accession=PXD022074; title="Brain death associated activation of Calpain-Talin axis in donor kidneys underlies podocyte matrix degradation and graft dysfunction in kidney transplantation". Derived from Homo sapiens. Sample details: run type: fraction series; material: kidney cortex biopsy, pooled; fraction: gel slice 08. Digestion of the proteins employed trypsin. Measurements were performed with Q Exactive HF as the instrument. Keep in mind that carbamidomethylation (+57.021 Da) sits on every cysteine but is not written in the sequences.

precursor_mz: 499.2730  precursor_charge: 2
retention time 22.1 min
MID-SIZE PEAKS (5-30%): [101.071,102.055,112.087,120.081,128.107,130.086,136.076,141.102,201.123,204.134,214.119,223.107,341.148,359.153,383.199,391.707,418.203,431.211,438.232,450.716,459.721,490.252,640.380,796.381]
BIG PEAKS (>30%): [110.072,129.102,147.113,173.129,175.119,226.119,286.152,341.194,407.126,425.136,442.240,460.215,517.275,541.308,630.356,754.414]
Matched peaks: 147.113 = y1 +K, 204.134 = y2 +G, 341.194 = y3 +H, 442.240 = y4 +T, 541.308 = y5 +V, 640.380 = y6 +V, 754.414 = y7 +N, 129.102 = y1-H2O, 130.086 = y1-NH3, 226.119 = b3-H2O, 341.148 = b4-NH3, 110.072 = H immonium
Rank 1: GSVNVVTHGK (99%)
Modified residues: none | Formula: C42H72N14O14 | Calculated mass: 996.5352 Da | Precursor mass error: -3.8 ppm | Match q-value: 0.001 | Species: Homo sapiens | Observed mass: 996.531 Da | Order taken from the database: G1-V3